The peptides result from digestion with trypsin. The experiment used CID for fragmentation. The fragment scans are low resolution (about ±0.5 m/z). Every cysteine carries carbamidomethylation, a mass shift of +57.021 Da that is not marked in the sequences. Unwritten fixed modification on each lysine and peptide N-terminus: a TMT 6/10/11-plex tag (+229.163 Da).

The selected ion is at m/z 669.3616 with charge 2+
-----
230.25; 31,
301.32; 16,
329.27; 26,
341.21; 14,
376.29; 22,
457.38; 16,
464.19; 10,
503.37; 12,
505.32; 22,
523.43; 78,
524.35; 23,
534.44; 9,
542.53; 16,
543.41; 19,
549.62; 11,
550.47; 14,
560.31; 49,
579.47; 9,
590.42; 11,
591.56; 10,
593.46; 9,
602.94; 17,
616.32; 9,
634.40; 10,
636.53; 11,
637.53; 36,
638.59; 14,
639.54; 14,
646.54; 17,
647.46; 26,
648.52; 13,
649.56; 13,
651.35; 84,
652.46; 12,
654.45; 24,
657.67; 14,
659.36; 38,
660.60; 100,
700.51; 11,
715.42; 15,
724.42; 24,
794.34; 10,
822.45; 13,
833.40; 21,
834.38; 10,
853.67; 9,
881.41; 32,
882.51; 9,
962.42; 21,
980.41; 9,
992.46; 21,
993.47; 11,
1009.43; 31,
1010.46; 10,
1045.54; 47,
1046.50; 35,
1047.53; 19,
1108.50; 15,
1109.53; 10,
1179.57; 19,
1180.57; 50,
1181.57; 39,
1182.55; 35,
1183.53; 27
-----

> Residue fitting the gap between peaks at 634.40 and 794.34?
The observed gap, 159.94, agrees with the residue mass of cysteine (C) with carbamidomethylation, 160.03.

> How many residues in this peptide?
It has 7 residues.

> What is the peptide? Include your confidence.
- VQSCEEK (0.99)

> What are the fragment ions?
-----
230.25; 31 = none,
301.32; 16 = a1,
329.27; 26 = b1,
341.21; 14 = none,
376.29; 22 = y1,
457.38; 16 = b2,
464.19; 10 = none,
503.37; 12 = none,
505.32; 22 = y2,
523.43; 78 = none,
524.35; 23 = none,
534.44; 9 = none,
542.53; 16 = none,
543.41; 19 = none,
549.62; 11 = none,
550.47; 14 = none,
560.31; 49 = none,
579.47; 9 = none,
590.42; 11 = none,
591.56; 10 = none,
593.46; 9 = none,
602.94; 17 = none,
616.32; 9 = y3-H2O,
634.40; 10 = y3,
636.53; 11 = none,
637.53; 36 = none,
638.59; 14 = none,
639.54; 14 = none,
646.54; 17 = none,
647.46; 26 = none,
648.52; 13 = none,
649.56; 13 = none,
651.35; 84 = none,
652.46; 12 = none,
654.45; 24 = none,
657.67; 14 = none,
659.36; 38 = none,
660.60; 100 = p-H2O++,
700.51; 11 = none,
715.42; 15 = none,
724.42; 24 = none,
794.34; 10 = y4,
822.45; 13 = none,
833.40; 21 = b5,
834.38; 10 = b5 isotope,
853.67; 9 = none,
881.41; 32 = y5,
882.51; 9 = y5 isotope,
962.42; 21 = b6,
980.41; 9 = none,
992.46; 21 = y6-NH3,
993.47; 11 = y6-NH3 isotope,
1009.43; 31 = y6,
1010.46; 10 = y6 isotope,
1045.54; 47 = none,
1046.50; 35 = none,
1047.53; 19 = none,
1108.50; 15 = none,
1109.53; 10 = none,
1179.57; 19 = none,
1180.57; 50 = none,
1181.57; 39 = none,
1182.55; 35 = none,
1183.53; 27 = none
-----